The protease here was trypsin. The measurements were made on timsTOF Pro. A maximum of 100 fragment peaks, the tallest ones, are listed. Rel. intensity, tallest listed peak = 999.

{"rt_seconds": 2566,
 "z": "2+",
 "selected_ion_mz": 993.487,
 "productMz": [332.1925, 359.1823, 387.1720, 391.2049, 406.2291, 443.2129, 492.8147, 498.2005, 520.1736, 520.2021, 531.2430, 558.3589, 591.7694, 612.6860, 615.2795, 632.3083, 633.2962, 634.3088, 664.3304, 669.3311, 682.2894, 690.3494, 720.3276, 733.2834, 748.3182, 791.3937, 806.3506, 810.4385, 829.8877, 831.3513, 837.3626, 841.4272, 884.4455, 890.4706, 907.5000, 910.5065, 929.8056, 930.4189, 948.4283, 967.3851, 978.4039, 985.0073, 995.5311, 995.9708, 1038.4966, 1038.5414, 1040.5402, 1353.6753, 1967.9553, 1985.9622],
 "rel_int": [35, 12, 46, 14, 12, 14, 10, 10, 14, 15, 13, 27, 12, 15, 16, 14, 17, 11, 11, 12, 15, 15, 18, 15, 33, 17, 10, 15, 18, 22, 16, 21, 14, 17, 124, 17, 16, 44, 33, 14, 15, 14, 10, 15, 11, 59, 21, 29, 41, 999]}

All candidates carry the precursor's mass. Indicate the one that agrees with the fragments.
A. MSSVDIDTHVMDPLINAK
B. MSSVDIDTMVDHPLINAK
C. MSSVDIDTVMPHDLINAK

(C)
b and y ions that find a matching peak: 8 for A, 9 for B and 12 for C.

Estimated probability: 99%
Annotation:
332.1925  y3
387.1720  b4-H2O
443.2129  int VDID
520.2021  b5
558.3589  y5
615.2795  b6-H2O
633.2962  b6
690.3494  int PHDLIN
748.3182  b7
791.3937  y14++
810.4385  y7
831.3513  b8-H2O
884.4455  y16++
890.4706  y8-NH3
907.5000  y8
930.4189  b9-H2O
948.4283  b9
1038.5414  y9
1353.6753  y12
1985.9622  precursor